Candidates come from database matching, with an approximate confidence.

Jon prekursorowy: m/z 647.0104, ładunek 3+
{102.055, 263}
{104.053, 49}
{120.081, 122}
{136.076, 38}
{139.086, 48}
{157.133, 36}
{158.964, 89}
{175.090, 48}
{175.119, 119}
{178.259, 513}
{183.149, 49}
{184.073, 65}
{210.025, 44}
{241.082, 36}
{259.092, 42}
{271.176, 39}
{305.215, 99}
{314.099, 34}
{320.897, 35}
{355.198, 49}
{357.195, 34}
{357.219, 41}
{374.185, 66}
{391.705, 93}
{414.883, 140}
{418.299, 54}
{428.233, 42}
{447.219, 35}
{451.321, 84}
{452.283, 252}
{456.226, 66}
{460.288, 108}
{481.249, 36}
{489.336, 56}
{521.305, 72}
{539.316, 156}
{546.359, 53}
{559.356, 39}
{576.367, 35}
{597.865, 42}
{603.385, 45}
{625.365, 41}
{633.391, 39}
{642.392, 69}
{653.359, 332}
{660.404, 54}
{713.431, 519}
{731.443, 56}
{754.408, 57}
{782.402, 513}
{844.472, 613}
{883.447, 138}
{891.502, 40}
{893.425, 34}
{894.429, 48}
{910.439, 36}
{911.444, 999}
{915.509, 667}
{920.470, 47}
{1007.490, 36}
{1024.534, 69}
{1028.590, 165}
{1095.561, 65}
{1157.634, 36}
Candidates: not identified

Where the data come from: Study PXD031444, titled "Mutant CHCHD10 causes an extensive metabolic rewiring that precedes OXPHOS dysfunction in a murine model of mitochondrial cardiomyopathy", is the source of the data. Taxonomy: Mus musculus. Sample details: material: heart. The peptides result from digestion with trypsin. Mass spectrometer: Orbitrap Fusion Lumos. Fragmentation method: HCD.